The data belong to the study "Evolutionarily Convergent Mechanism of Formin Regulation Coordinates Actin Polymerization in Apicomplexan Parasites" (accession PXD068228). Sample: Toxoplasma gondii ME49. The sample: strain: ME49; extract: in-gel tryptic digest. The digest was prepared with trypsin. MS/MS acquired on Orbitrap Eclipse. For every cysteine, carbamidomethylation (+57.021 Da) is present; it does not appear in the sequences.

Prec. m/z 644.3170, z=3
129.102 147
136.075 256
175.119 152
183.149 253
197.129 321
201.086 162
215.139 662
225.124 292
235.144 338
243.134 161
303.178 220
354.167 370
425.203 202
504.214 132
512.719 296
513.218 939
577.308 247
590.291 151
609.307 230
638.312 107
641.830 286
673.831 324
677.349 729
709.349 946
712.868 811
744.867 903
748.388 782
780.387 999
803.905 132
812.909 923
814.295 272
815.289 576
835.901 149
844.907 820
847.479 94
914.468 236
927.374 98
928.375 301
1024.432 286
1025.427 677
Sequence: ELEAAAEM[+15.9949]RPAGVSAEQR, firm
Formula: C78H131N25O30S
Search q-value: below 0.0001
Residues the ladder does not order: E1-L2, M8-R9, P10-V13, S14-E16
Assigned peaks:
129.102 147 none
136.075 256 none
175.119 152 y1
183.149 253 none
197.129 321 none
201.086 162 internal-EA
215.139 662 a2
225.124 292 b2-18
235.144 338 none
243.134 161 b2
303.178 220 y2
354.167 370 b3-18
425.203 202 b4-18
504.214 132 none
512.719 296 none
513.218 939 none
577.308 247 y11-64^2
590.291 151 y5
609.307 230 y11^2
638.312 107 prec-18^3
641.830 286 y12-64^2
673.831 324 y12^2
677.349 729 y13-64^2
709.349 946 y13^2
712.868 811 y14-64^2
744.867 903 y14^2
748.388 782 y15-64^2
780.387 999 y15^2
803.905 132 none
812.909 923 y16-64^2
814.295 272 none
815.289 576 none
835.901 149 y16-18^2
844.907 820 y16^2
847.479 94 none
914.468 236 y9
927.374 98 none
928.375 301 none
1024.432 286 none
1025.427 677 none